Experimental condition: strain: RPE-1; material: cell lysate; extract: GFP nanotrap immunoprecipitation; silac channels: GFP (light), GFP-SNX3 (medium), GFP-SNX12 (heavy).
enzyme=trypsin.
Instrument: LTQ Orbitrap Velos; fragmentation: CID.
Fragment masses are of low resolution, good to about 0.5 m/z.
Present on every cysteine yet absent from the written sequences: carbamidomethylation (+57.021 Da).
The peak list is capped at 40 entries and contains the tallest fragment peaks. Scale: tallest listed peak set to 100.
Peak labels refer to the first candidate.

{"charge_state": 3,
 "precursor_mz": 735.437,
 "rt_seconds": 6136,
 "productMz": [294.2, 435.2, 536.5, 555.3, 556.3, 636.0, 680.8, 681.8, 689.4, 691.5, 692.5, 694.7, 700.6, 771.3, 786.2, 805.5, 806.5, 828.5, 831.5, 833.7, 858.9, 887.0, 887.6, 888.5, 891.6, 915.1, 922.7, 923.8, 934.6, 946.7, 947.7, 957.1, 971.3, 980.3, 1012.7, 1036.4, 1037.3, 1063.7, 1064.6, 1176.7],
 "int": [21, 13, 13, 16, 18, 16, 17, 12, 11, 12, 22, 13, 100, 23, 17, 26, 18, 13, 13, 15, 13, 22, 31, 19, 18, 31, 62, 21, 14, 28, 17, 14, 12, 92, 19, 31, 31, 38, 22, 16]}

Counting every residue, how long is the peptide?
19 residues.

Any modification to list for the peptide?
Yes, the following: a SILAC label on K1, a SILAC label on K16 and a heavy SILAC label on R19.

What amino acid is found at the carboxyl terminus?
Arginine [R].

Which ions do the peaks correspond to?
ion	m/z
y2 +IR(+6.02)	294.2
y4 +K(+4.03)E	555.3
y5 +H	692.5
y6 +L	805.5
y7 +E	934.6
y8 +E	1063.7
y9 +I	1176.7
y11^2 +AL	680.8
y14^2 +NQL	858.9
y15^2 +G	887.0
y16^2 +A	922.7
y17^2 +D	980.3
y18^2 +L	1036.4
b12^2	636.0
b13^2 +E	700.6
b16^2 +LHK(+4.03)	891.6
b18^2 +EI	1012.7
b13-H2O^2 or y18^3	691.5
y8 iso1	1064.6

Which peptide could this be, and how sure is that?
K(+4.03)LDAGNQLALIEELHK(+4.03)EIR(+6.02)
Confidence: 0.99

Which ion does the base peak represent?
It is b13^2 at m/z 700.6: the first 13 residues (KLDAGNQLALIEE), charge 2+.

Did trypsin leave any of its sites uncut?
None present.

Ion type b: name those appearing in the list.
b12, b13, b16 and b18.